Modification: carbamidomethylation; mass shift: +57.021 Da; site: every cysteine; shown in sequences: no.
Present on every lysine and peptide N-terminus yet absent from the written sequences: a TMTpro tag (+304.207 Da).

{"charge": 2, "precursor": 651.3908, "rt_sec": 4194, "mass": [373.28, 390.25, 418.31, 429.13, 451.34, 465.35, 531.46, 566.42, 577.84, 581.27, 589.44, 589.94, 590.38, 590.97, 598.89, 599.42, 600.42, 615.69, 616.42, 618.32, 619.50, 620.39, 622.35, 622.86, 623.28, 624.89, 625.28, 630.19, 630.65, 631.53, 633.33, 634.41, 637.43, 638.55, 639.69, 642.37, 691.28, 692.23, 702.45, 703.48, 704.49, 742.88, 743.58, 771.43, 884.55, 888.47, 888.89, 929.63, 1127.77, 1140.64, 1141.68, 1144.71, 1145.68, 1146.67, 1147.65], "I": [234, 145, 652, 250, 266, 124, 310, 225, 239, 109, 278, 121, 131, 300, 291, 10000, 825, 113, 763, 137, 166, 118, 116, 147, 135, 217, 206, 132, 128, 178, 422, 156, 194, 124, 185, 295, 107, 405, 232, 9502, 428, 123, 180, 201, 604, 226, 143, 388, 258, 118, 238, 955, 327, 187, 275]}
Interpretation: ILGDPEVVR
Match confidence: good, 95%
Mods: only the fixed ones
Chemical formula: C52[13C]7H101N13[15N]2O17
Cleavages seen: 5 of 8
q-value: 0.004
Source protein: Hydrolase, putative (KY5_6755c, A0A291QJZ1)
Location: 265-273
Measured neutral mass: 1300.767 Da
Order not fixed by the main ion series: G3-D4, P5-E6
Peak assignments: 599.42 y5 | 703.48 b4 | 600.42 y5 isotope | 418.31 b1 | 884.55 y8 | 704.49 b4 isotope | 929.63 b6 | 531.46 b2 | 1127.77 b8 | 373.28 y3 | 771.43 y7

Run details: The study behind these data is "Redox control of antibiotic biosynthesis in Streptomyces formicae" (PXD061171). Taxon: Streptomyces formicae. Digested with trypsin. The measurements used Orbitrap Eclipse as the mass spectrometer and CID for fragmentation. The fragment scans are low resolution (about ±0.5 m/z).